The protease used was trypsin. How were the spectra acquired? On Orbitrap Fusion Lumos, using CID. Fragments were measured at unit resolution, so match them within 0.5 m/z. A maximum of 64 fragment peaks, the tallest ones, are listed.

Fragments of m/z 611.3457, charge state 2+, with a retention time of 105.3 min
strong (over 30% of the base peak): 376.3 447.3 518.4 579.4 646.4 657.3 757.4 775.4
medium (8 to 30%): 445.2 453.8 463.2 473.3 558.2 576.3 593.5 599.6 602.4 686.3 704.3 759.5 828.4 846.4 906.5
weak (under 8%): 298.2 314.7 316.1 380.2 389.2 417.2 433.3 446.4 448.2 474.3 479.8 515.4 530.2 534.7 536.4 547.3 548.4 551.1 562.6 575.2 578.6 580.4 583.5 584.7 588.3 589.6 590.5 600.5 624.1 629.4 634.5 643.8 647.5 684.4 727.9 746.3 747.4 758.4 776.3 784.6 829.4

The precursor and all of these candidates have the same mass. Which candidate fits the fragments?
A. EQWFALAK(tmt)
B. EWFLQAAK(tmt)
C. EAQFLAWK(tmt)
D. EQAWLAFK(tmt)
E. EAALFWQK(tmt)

Answer: B

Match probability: 99%
Peaks accounted for:
298.2	b2-H2O
316.1	b2
376.3	y1
445.2	b3-H2O
446.4	b3-H2O+i
447.3	y2
448.2	y2+i
453.8	y6^2
463.2	b3
518.4	y3
558.2	b4-H2O
576.3	b4
602.4	p-H2O^2
629.4	y4-NH3
646.4	y4
647.5	y4+i
686.3	b5-H2O
704.3	b5
747.4	a6
757.4	b6-H2O
759.5	y5
775.4	b6
776.3	b6+i
828.4	b7-H2O
846.4	b7
906.5	y6